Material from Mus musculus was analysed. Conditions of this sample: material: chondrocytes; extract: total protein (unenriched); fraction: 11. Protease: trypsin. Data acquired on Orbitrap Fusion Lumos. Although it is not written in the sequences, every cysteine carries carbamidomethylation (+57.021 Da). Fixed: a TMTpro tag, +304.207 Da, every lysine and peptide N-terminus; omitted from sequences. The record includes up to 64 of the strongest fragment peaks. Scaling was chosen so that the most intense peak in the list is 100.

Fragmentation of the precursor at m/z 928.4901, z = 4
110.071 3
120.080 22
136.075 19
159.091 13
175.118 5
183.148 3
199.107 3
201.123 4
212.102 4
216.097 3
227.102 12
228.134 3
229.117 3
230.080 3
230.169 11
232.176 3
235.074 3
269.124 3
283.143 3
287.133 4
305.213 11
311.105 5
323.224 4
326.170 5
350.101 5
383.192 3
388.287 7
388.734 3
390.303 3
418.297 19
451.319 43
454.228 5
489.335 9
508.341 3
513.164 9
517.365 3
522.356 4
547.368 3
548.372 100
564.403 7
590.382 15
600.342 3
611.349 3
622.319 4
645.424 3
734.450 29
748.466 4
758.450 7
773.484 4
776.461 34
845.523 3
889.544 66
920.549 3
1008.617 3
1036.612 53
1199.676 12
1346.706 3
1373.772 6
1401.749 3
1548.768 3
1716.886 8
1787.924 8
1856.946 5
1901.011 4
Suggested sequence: IATWLFYM(ox)SDVSAGGATVFPEVGASVWPK
Confidence: almost certain, 99%
PTMs: oxidation on M8
Monoisotopic mass: 3709.9351 Da
Error: -1.0 ppm
Intensity explained: 82%
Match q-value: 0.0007
From protein: Prolyl 4-hydroxylase subunit alpha-1 (P4ha1, Q60715)
Order not fixed by the main ion series: S9-D10, V11-F19, P20-A24, S25-V26
Peak labels:
120.080  imm(F)
136.075  imm(Y)
159.091  imm(W)
199.107  internal PE-CO
201.123  internal TV
216.097  internal SAG
227.102  internal PE
228.134  internal VGA
229.117  internal EV
235.074  internal M(ox)S
287.133  internal GGAT
305.213  intact tag
311.105  internal YM(ox)
326.170  internal PEV
350.101  internal M(ox)SD
383.192  internal PEVG
390.303  a1+
418.297  b1+
451.319  y1+
454.228  internal PEVGA
489.335  b2+
513.164  internal YM(ox)SD
548.372  y2+
590.382  b3+
734.450  y3+
748.466  a4+
758.450  b4-H2O+
776.461  b4+
889.544  b5+
920.549  y5+
1008.617  a6+
1036.612  b6+
1199.676  b7+
1346.706  b8+
1373.772  y10+
1548.768  b10+